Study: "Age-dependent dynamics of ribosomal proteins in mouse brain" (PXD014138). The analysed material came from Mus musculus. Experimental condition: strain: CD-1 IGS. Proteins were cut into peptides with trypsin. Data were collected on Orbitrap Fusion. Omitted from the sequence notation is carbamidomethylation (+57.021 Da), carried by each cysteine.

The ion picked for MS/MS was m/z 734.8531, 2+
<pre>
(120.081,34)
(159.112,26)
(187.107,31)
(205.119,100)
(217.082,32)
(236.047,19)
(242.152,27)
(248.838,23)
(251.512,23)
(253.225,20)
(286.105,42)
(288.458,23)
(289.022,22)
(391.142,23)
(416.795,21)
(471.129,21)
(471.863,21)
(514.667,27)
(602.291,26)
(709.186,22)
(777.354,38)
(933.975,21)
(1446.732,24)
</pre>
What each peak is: {"imm F": 120.08, "y2-H2O": 187.11, "y2": 205.12, "b3": 242.15, "b7": 777.35}
Candidates, best first:
1. AAVQMEFLASSESV (prob. 60%)
Neutral mass: 1467.692 Da